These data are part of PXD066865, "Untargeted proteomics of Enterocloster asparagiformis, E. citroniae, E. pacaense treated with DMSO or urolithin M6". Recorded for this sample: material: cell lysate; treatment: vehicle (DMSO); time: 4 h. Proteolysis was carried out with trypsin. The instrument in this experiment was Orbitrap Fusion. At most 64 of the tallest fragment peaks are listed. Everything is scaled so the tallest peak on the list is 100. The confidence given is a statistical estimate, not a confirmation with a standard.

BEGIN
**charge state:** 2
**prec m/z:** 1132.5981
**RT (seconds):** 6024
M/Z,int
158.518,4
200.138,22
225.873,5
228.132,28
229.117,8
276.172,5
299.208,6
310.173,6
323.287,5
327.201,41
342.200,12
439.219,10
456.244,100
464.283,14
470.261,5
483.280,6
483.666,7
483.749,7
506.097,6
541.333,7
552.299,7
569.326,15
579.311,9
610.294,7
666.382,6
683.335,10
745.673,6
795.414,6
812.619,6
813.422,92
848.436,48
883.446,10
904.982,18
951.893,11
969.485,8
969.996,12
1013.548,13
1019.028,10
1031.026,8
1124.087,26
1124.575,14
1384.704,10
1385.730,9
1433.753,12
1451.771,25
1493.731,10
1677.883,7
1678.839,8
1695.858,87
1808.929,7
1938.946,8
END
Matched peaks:
mz,ion
464.28,y(4)
579.31,y(5)
813.42,y(7)
1013.55,y(9)
1384.70,y(12)
1695.86,y(15)
848.44,y(15)++
1808.93,y(16)
904.98,y(16)++
969.49,y(17)++
1019.03,y(18)++
228.13,b(2)
327.20,b(3)
456.24,b(4)
569.33,b(5)
666.38,b(6)
1451.77,b(13)
1031.03,b(18)++
795.41,y(7)-H2O
1678.84,y(15)-NH3
310.17,b(3)-NH3
439.22,b(4)-NH3
552.30,b(5)-NH3
1433.75,b(13)-H2O
200.14,a(2)
299.21,a(3)
541.33,a(5)
1124.09,p-NH3++
229.12,VE internal
342.20,LVE internal
610.29,PHDFI internal
683.34,PVDENK internal
Sequence: NLVEIPVDENKSIPHDFIGK
Estimated probability: 99%
Chemical formula: C102H162N26O32; Intensity explained: 83%; Measured neutral mass: 2263.182 Da; Residues whose order the peaks leave open: N1-L2, V7-D8, E9-K11, S12-I13, P14-H15, F17-I18, G19-K20